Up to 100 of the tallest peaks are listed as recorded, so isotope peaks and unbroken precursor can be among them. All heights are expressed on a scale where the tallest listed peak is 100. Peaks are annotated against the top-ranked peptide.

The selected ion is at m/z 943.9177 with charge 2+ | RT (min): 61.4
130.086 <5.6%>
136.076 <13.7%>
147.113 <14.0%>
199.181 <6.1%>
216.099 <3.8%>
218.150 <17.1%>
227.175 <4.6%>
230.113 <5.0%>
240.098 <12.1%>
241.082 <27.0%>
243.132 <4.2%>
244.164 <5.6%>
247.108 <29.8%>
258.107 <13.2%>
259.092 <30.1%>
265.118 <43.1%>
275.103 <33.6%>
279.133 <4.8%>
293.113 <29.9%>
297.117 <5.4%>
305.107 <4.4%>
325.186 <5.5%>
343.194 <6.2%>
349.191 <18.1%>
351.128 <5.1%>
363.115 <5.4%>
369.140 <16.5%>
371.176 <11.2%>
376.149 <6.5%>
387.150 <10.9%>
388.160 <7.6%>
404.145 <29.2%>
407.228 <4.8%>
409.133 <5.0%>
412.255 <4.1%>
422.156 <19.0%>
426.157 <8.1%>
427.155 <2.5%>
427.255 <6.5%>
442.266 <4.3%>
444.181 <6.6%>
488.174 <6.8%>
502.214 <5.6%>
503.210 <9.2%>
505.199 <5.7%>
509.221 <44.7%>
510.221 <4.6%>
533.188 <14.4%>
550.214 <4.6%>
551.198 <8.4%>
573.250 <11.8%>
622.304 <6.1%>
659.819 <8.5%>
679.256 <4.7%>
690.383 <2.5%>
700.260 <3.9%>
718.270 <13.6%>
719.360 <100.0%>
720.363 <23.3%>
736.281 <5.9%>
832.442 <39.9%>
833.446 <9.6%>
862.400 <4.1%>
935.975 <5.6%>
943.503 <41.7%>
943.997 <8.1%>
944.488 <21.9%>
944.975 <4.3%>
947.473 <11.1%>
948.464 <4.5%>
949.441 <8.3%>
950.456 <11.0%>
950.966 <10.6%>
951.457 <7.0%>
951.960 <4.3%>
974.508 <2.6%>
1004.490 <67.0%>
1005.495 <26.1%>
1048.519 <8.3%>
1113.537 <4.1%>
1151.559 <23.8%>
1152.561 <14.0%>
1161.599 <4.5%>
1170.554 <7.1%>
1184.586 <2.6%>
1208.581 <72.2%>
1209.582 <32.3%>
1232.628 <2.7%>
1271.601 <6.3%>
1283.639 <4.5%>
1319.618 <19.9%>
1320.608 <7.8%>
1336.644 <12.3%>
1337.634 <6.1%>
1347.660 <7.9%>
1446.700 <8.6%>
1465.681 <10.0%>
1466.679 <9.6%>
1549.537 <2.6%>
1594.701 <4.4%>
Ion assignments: [(130.086, "y1-NH3+"), (136.076, "immonium Y"), (147.113, "y1+"), (218.150, "y2+"), (230.113, "internal EQ-CO"), (240.098, "internal EQ-H2O"), (241.082, "internal EE-H2O"), (258.107, "internal EQ"), (259.092, "internal EE"), (265.118, "a2+"), (275.103, "b2-H2O+"), (293.113, "b2+"), (349.191, "y3+"), (363.115, "internal C[+57.0215]MA"), (369.140, "internal EEQ-H2O"), (371.176, "internal PIC[+57.0215]"), (387.150, "internal EEQ"), (404.145, "b3-H2O+"), (422.156, "b3+"), (502.214, "internal PIC[+57.0215]M"), (509.221, "y4+"), (510.221, "y4+ iso1"), (533.188, "b4-H2O+"), (550.214, "internal YEEQ"), (551.198, "b4+"), (573.250, "internal PIC[+57.0215]MA"), (622.304, "y5+"), (659.819, "y12-H2O++"), (679.256, "b5+"), (718.270, "b6-H2O+"), (719.360, "y6+"), (720.363, "y6+ iso1"), (736.281, "b6+"), (832.442, "y7+"), (833.446, "y7+ iso1"), (947.473, "y8+"), (1004.490, "y9+"), (1005.495, "y9+ iso1"), (1151.559, "y10+"), (1152.561, "y10+ iso1"), (1208.581, "y11+"), (1209.582, "y11+ iso1"), (1319.618, "y12-NH3+"), (1336.644, "y12+"), (1465.681, "y13+"), (1466.679, "y13+ iso1")]
Best candidate: EYEEQGFGDLPIC[+57.0215]MAK [confident]
Modified residues: carbamidomethylation on C13
Chemical formula: C82H123N19O28S2
Theoretical neutral mass: 1885.8226 Da
Mass error: -0.9 ppm
Explained intensity: 72%
Bonds covered: 14 of 15
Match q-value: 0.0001
Source protein: C-1-tetrahydrofolate synthase, cytoplasmic (PSYICH_LOCUS15104, A0A9P0GLG2)
Position in protein: 881-896
Residues whose order the peaks leave open: E1-Y2
Probable co-eluting peptide: IIEAIDAIVSTAYSHQR [z=2] - b2+ 227.175, b4+ 427.255, y9+ 1048.519, y10+ 1161.599, y12+ 1347.660

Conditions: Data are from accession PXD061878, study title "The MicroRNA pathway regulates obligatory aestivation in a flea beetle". organism=Psylliodes chrysocephalus. Recorded for this sample: material: whole body, adult females (pool of 4). The sample was digested using trypsin. Acquisition details: instrument Q Exactive, fragmentation HCD.